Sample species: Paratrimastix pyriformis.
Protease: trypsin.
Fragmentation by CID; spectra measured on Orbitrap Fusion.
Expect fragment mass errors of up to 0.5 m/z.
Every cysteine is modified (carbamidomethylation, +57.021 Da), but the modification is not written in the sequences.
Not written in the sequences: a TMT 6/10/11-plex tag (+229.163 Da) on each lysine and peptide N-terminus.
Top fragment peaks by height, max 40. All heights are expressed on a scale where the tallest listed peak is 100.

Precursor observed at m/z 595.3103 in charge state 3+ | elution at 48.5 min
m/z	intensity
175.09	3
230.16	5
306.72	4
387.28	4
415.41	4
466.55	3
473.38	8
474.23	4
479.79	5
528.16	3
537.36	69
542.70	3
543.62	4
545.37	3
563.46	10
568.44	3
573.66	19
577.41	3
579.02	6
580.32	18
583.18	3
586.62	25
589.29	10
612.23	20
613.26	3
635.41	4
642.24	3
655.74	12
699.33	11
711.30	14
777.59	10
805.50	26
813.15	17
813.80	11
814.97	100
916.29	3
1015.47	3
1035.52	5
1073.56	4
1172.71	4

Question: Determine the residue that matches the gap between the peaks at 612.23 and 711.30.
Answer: The difference is 99.07, which corresponds to valine (V), residue mass 99.07.

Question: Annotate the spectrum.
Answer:
m/z 175.09: y1+ +R
m/z 387.28: y3+ +PD
m/z 612.23: y5+ +PQ
m/z 306.72: y5++
m/z 711.30: y6+ +V
m/z 542.70: y9++ +EED
m/z 415.41: b6++
m/z 479.79: b7++ +E
m/z 1073.56: b8+ +D
m/z 537.36: b8++
m/z 1172.71: b9+ +V
m/z 635.41: b10++ +P
m/z 699.33: b11++ +Q
m/z 805.50: b13++ +PD
m/z 577.41: y10-H2O++
m/z 586.62: y10++ or b9++
m/z 589.29: p-H2O+++

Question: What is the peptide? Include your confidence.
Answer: RVAGSEEDVPQPDR
Est. probability: 99%